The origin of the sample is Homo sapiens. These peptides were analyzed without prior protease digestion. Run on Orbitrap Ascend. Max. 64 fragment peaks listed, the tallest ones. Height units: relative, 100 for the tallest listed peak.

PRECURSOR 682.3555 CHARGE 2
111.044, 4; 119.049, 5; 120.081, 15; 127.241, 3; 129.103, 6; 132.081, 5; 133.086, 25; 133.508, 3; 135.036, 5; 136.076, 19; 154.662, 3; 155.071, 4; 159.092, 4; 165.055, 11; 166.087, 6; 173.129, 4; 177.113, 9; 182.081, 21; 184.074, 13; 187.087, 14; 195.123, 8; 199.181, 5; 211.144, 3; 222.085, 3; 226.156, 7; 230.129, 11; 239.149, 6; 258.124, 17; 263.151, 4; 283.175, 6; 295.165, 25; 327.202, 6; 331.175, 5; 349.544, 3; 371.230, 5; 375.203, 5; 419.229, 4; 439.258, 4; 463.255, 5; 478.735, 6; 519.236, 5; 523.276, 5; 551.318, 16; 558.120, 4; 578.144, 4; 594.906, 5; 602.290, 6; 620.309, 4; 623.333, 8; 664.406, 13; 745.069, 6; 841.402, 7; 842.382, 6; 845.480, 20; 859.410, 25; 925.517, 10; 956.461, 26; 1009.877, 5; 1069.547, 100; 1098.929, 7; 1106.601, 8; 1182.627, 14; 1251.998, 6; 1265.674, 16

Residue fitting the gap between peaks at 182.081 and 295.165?
The interval measures 113.084 and matches leucine or isoleucine (L/I), residue mass 113.084.

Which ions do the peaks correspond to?
120.081 → Imm-F
136.076 → Imm-Y
159.092 → Imm-W
182.081 → y1
211.144 → internal-PI
226.156 → internal-PK
230.129 → a2
258.124 → b2
295.165 → y2
439.258 → internal-DPIL
478.735 → b8^2
519.236 → b4
551.318 → internal-PKDPI
664.406 → internal-PKDPIL
841.402 → b7-H2O
842.382 → b7-NH3
845.480 → y7
859.410 → b7
956.461 → b8
1069.547 → b9
1182.627 → b10

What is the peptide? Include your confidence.
AWFNPKDPILY (99%)

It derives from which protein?
Gasdermin-C (GSDMC, Q9BYG8), residues 388 to 398.

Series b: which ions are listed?
b2, b4, b7, b8, b9 and b10.

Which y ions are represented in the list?
y1, y2 and y7.